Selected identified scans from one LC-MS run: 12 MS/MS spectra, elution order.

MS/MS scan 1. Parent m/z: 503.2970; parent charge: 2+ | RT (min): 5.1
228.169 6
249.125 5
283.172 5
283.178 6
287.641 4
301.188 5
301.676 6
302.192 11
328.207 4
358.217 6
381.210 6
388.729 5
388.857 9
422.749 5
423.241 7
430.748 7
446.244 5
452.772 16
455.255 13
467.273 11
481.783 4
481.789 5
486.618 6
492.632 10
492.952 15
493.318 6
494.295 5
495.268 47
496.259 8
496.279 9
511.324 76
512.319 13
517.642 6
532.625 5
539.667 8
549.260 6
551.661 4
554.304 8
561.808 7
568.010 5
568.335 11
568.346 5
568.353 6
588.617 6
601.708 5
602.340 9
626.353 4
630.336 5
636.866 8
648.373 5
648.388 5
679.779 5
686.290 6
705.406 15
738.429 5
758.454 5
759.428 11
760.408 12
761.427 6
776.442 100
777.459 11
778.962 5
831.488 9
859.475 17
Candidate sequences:
1. TKAGHPPAVK - firm
Bond coverage: 7 of 9
Neutral mass: 1004.579 Da
Peak annotations: {"228.169": "y2-H2O", "283.178": "b3-H2O", "301.188": "b3", "388.729": "y8 2+", "452.772": "y9 2+", "467.273": "a5", "494.295": "precursor-H2O 2+", "495.268": "b5", "511.324": "y5", "648.388": "y6", "705.406": "y7", "760.408": "b8", "776.442": "y8", "831.488": "a9", "859.475": "b9"}

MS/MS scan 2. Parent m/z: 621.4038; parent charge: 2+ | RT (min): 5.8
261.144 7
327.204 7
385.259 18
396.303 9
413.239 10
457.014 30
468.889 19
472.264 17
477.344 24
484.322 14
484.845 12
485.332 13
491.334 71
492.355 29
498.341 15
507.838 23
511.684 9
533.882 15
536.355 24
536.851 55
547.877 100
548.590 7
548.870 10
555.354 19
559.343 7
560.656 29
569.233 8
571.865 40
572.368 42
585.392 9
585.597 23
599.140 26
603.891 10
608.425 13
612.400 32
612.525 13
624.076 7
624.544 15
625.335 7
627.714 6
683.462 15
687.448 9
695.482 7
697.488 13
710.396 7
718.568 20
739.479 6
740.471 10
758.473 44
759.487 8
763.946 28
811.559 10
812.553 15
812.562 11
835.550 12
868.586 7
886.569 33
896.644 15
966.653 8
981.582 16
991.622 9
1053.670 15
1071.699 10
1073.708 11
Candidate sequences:
1. VAGKKAKKGILE - firm
Bond coverage: 11 of 11
Neutral mass: 1240.793 Da
Peak annotations: {"261.144": "y2", "385.259": "int AGKK", "413.239": "y4-H2O", "484.322": "b5", "491.334": "b10 2+", "507.838": "y9 2+", "536.355": "y10 2+", "547.877": "b11 2+", "555.354": "b6", "559.343": "y5", "571.865": "y11 2+", "572.368": "y11 2+ isotope", "612.400": "precursor-H2O 2+", "683.462": "b7", "687.448": "y6", "740.471": "y7-H2O", "758.473": "y7", "811.559": "b8", "868.586": "b9", "886.569": "y8", "1053.670": "y10-H2O", "1071.699": "y10"}

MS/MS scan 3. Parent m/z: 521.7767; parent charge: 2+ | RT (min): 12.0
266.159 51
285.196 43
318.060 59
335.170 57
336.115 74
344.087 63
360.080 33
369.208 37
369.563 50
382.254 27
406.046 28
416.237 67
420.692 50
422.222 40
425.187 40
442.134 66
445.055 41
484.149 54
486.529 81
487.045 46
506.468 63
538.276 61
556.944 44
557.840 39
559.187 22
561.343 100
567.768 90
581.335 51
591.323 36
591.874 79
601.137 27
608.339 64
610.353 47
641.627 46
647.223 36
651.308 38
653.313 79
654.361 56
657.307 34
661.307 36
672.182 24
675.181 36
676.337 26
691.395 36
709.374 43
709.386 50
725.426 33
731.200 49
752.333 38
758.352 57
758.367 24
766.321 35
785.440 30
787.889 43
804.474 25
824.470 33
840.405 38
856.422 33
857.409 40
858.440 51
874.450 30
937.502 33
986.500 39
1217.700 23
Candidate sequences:
1. GKVPPETIDS - good
Bond coverage: 6 of 9
Neutral mass: 1041.539 Da
Peak annotations: {"285.196": "b3", "591.323": "b6-NH3", "608.339": "b6", "661.307": "y6", "709.386": "b7", "758.352": "y7", "804.474": "b8-H2O", "857.409": "y8", "937.502": "b9"}

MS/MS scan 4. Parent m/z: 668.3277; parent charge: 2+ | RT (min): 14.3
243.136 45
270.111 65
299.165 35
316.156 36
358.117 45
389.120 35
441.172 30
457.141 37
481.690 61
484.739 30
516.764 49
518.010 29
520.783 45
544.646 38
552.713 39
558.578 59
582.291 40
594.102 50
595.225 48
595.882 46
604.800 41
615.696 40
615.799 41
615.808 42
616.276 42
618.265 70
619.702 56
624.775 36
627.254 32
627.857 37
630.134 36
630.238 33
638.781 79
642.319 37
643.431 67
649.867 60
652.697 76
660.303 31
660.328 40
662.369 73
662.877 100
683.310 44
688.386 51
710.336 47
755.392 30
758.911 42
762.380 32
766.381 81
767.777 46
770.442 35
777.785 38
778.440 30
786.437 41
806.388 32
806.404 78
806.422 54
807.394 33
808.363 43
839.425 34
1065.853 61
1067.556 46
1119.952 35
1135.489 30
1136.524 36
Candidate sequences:
1. TVDVDPKSPQYS - good
Bond coverage: 5 of 11
Neutral mass: 1334.641 Da
Peak annotations: {"316.156": "b3", "615.808": "b11 2+", "755.392": "b7", "806.404": "y7", "1067.556": "b10"}

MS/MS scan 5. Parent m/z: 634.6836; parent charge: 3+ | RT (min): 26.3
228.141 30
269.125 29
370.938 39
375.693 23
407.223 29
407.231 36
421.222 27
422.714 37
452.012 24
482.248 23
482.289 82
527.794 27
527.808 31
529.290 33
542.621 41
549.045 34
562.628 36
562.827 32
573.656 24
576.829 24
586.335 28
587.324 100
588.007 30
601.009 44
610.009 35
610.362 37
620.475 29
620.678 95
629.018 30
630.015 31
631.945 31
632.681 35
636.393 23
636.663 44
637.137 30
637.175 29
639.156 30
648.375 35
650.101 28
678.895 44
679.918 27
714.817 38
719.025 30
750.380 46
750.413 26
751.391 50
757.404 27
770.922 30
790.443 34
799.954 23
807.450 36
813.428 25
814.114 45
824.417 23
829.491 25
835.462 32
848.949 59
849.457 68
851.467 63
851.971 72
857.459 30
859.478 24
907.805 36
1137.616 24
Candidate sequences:
1. (+42.01)-AASGEARRVLVYGGRGALG - good
Bond coverage: 6 of 18
Neutral mass: 1901.029 Da
Peak annotations: {"375.693": "y8 2+", "421.222": "b8 2+", "576.829": "b11 2+", "587.324": "y7", "629.018": "precursor-NH3 3+", "678.895": "y13-NH3 2+", "750.380": "y8", "807.450": "y16-NH3 2+", "813.428": "b16-NH3 2+", "824.417": "b8-NH3", "848.949": "b17-NH3 2+", "849.457": "y9", "857.459": "b17 2+", "859.478": "y17 2+"}

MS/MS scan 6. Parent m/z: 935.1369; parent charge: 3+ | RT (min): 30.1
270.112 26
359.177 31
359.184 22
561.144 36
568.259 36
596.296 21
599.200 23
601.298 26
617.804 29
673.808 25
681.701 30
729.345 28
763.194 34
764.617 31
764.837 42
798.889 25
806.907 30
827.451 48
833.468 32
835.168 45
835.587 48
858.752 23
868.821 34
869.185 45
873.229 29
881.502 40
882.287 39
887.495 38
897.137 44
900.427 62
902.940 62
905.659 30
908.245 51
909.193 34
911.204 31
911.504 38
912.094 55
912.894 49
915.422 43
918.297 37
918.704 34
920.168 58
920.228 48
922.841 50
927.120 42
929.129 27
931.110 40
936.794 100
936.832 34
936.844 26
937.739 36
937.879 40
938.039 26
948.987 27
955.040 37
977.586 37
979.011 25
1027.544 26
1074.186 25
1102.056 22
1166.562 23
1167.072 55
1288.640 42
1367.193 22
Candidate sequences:
1. NIMIEPQSTRKAQDFHWLTRSNM - good
Bond coverage: 6 of 22
Neutral mass: 2802.389 Da
Peak annotations: {"359.177": "b3", "596.296": "y9 2+", "601.298": "b5", "806.907": "b14 2+", "929.129": "precursor-H2O 3+", "948.987": "b16 2+", "1102.056": "y18 2+", "1166.562": "y19 2+", "1167.072": "y19 2+ isotope", "1288.640": "y21 2+"}

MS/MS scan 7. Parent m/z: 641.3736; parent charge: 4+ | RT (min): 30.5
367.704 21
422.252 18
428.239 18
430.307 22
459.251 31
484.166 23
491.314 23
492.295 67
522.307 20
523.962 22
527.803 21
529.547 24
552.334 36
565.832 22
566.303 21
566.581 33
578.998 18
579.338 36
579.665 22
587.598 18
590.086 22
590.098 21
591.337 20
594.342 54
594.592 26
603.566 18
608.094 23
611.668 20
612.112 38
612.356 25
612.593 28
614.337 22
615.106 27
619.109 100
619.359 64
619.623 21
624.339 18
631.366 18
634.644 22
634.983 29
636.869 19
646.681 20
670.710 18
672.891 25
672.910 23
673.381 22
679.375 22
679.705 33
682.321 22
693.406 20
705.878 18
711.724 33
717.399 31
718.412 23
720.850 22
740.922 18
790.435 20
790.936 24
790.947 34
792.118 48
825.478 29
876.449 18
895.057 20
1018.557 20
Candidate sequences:
1. LGRTWKGAIFGGFKSKDSVPKLVA - good
Bond coverage: 9 of 23
Neutral mass: 2561.465 Da
Peak annotations: {"430.307": "y4", "492.295": "b9 2+", "522.307": "y10 2+", "565.832": "b10 2+", "578.998": "b16 3+", "579.338": "b16 3+ isotope", "594.342": "b11 2+", "614.337": "b5", "636.869": "precursor-H2O 4+", "679.375": "b19 3+", "679.705": "b19 3+ isotope", "711.724": "b20 3+", "790.435": "y15 2+", "790.936": "y15 2+ isotope", "792.118": "b22 3+", "1018.557": "b19 2+"}

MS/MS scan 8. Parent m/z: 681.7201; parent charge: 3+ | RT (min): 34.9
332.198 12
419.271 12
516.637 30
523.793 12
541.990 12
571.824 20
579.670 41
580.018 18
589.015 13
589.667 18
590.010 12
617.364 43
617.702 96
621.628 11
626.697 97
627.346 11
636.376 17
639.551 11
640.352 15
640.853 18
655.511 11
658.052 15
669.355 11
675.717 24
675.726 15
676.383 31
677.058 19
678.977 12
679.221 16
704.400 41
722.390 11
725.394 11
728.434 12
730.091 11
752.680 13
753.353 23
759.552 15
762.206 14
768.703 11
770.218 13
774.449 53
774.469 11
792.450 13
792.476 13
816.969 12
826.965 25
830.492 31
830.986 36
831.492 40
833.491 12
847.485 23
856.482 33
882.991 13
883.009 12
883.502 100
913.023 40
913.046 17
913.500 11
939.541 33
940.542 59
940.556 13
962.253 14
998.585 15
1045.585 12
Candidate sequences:
1. AFLEQARKTPHKPFLLF - firm
Bond coverage: 8 of 16
Neutral mass: 2042.138 Da
Peak annotations: {"332.198": "b3", "571.824": "b10 2+", "636.376": "y5", "640.352": "b11 2+", "640.853": "b11 2+ isotope", "675.717": "precursor-H2O 3+", "704.400": "b12 2+", "847.485": "y14-H2O 2+", "856.482": "y14 2+", "882.991": "b15 2+", "913.023": "y15 2+", "939.541": "b16 2+", "998.585": "y8", "1045.585": "b9"}

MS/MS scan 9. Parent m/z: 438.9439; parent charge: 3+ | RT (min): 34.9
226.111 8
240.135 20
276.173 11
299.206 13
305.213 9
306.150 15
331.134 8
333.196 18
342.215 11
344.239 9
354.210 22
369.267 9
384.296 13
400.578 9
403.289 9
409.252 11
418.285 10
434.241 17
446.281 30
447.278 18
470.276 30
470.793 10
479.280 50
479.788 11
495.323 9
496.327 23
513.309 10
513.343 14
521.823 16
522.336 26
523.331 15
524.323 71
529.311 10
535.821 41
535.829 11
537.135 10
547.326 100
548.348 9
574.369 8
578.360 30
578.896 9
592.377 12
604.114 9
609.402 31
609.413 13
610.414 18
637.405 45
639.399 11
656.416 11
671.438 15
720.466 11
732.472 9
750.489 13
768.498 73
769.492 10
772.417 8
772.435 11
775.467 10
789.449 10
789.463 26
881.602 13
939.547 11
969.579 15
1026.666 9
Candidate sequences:
1. TGFKIPQKGILI - firm
Bond coverage: 6 of 11
Neutral mass: 1313.810 Da
Peak annotations: {"299.206": "int KGI", "434.241": "b4", "470.276": "b9-H2O 2+", "479.280": "b9 2+", "524.323": "int PQKGI", "529.311": "b5-H2O", "535.821": "b10 2+", "547.326": "b5", "637.405": "int PQKGIL", "671.438": "y6", "768.498": "y7", "772.435": "b7", "939.547": "b9-H2O"}

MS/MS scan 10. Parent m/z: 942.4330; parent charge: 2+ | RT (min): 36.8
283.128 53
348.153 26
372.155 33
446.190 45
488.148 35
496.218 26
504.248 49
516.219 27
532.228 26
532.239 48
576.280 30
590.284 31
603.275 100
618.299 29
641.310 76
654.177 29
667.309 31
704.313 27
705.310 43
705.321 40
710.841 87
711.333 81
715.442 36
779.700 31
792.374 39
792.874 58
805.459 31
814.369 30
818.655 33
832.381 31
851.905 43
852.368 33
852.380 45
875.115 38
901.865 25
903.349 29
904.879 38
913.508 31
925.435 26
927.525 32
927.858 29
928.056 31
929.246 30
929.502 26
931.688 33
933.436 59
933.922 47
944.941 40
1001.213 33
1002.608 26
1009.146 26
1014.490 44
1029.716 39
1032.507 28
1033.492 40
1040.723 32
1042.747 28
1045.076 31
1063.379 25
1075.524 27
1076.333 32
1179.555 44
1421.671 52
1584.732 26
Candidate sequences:
1. TGSSGAAATQSLFTASYTY - good
Bond coverage: 8 of 18
Neutral mass: 1882.851 Da
Peak annotations: {"283.128": "y2", "372.155": "b5-H2O", "446.190": "y3", "532.239": "b7", "603.275": "b8", "704.313": "b9", "705.310": "y6", "814.369": "b10-H2O", "832.381": "b10", "852.380": "y7", "933.436": "precursor-H2O 2+", "933.922": "precursor-NH3 2+", "1014.490": "b12-H2O", "1032.507": "b12", "1179.555": "b13", "1421.671": "b16-NH3", "1584.732": "b17-NH3"}

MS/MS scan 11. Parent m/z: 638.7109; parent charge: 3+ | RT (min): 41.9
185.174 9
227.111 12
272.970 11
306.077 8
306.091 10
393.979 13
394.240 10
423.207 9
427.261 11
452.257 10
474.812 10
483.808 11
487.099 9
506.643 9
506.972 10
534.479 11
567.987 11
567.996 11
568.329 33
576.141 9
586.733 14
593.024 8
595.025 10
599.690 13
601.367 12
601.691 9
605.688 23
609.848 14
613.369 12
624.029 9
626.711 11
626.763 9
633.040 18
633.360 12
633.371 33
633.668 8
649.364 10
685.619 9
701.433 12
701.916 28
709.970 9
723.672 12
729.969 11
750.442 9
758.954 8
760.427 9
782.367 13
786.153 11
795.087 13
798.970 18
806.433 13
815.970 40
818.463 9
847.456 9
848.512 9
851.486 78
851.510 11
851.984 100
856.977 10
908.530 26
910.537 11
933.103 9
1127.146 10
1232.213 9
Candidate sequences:
1. VLADLGRKITSALRSLSN - good
Bond coverage: 9 of 17
Neutral mass: 1913.111 Da
Peak annotations: {"427.261": "b8 2+", "474.812": "b9-H2O 2+", "483.808": "b9 2+", "567.996": "y16 3+", "605.688": "y17 3+", "613.369": "b12 2+", "633.040": "precursor-NH3 3+", "633.371": "precursor-NH3 3+ isotope", "701.916": "y13 2+", "760.427": "y7", "815.970": "y15 2+", "847.456": "y8", "851.486": "y16 2+", "851.984": "y16 2+ isotope"}

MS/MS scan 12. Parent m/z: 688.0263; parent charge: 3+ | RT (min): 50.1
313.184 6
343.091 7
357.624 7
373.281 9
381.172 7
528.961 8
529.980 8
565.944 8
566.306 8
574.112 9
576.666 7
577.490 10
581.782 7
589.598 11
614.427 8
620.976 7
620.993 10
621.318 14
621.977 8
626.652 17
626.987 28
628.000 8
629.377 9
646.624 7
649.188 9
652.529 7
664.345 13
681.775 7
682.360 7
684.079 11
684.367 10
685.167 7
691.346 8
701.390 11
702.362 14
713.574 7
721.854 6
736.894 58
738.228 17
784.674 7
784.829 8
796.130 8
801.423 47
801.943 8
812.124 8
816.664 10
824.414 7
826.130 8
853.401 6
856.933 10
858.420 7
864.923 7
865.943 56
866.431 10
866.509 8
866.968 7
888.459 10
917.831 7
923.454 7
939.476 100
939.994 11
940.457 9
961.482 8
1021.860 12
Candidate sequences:
1. ALFEEANDSWREVAALLK - good
Bond coverage: 8 of 17
Neutral mass: 2061.057 Da
Peak annotations: {"373.281": "y3", "614.427": "y6", "626.652": "y16 3+", "626.987": "y16 3+ isotope", "664.345": "y17 3+", "682.360": "precursor-NH3 3+", "701.390": "y12 2+", "736.894": "y13 2+", "801.423": "y14 2+", "856.933": "y15-H2O 2+", "865.943": "y15 2+", "939.476": "y16 2+"}

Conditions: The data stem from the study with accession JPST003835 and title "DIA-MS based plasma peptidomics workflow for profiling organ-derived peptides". The sample derives from Mus musculus. The sample: material: liver; extract: endogenous peptide extract. Measurement was carried out with no protease digestion. The mass spectrometer was timsTOF HT.